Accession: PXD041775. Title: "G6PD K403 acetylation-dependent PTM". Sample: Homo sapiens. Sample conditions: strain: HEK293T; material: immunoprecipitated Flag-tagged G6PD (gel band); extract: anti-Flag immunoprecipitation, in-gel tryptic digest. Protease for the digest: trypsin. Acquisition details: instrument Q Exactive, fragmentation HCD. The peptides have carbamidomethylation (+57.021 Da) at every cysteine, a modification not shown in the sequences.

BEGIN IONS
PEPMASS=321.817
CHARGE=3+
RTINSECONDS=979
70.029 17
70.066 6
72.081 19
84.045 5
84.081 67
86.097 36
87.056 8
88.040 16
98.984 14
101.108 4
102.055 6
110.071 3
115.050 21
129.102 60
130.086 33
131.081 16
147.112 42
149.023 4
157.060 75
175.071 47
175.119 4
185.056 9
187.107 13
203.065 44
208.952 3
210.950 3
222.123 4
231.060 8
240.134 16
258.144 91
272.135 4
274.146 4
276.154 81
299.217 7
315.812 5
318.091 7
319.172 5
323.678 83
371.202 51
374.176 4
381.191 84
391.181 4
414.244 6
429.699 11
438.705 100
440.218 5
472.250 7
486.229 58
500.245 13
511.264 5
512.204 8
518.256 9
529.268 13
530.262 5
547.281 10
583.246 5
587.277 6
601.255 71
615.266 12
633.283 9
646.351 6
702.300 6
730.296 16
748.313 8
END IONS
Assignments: {"72.081": "imm(V)", "84.045": "imm(E-H2O)", "84.081": "imm(K-NH3)", "88.040": "imm(D)", "101.108": "imm(K)", "102.055": "imm(E)", "129.102": "y(1)-H2O", "130.086": "y(1)-NH3", "147.112": "y(1)", "175.071": "a(2)", "185.056": "b(2)-H2O", "203.065": "b(2)", "231.060": "internal-DD", "258.144": "y(2)-H2O", "272.135": "internal-RD", "274.146": "y(4)++", "276.154": "y(2)", "315.812": "p-H2O+++", "318.091": "b(3)", "323.678": "y(5)++", "371.202": "internal-DVR", "381.191": "y(6)++", "391.181": "y(3)", "429.699": "y(7)-H2O++", "438.705": "y(7)++", "486.229": "internal-DDVR", "500.245": "internal-VRDE", "529.268": "y(4)-H2O", "547.281": "y(4)", "646.351": "y(5)"}
Rank 1: SDDVRDEK, 0.99
Molecular formula: C37H62N12O18; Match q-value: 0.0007; From protein: Glucose-6-phosphate 1-dehydrogenase (G6PD, P11413); Location: 281-288; Observed mass: 962.429 Da; Order not shown by the fragments: none